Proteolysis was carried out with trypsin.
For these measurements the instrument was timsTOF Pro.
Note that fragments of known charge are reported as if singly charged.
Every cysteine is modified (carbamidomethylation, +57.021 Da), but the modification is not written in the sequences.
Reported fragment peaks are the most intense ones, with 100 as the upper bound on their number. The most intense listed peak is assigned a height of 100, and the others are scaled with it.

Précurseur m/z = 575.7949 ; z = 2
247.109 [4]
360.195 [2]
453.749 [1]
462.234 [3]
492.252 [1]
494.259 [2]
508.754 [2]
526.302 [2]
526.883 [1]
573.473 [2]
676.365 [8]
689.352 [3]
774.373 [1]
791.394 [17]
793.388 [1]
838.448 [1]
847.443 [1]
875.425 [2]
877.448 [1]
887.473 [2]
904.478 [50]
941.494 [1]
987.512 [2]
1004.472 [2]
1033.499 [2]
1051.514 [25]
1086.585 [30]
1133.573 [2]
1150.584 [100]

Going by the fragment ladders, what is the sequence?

The neutral mass of the precursor (m/z 575.7949, 2+) is 1149.575 Da.

y series, C-terminal residue first, counted from water plus a proton (19.018):
y 462.234: +443.216 = unidentified residues
y 676.365: +214.131 = a gap that may be L/I + T (this step gives no order)
y 791.394: +115.029 = D
y 904.478: +113.084 = L/I
y 1051.514: +147.036 = M(+15.99)
Final y -> MH+: 99.07 = V

b series (read from the N-terminus; start 1.007, a proton):
b2 247.109: +246.102 = a gap that may be M(+15.99) + V (this step gives no order)
b3 360.195: +113.086 = L/I
b 689.352: +329.157 = unidentified residues
b 875.425: +186.073 = W
b 1004.472: +129.047 = E
Remainder from the last b ion to MH+ minus water: 128.10 = K

Combined: VM(ox)LD[214.131 Da]WEK. These steps give only the mass of each gap. I and L are not distinguished.

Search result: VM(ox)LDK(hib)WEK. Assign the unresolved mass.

214.131 = K(hib) (calculated 214.132)
Whole peptide: calculated 1149.574 Da, measured 1149.575.

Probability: 0.90
Assignments: 247.11: b(2) | 360.20: b(3) | 462.23: y(3) | 676.37: y(4) | 689.35: b(5) | 774.37: y(5)-NH3 | 791.39: y(5) | 875.43: b(6) | 904.48: y(6) | 987.51: y(7)-CH4SO | 1004.47: b(7) | 1033.50: y(7)-H2O | 1051.51: y(7) | 1150.58: parent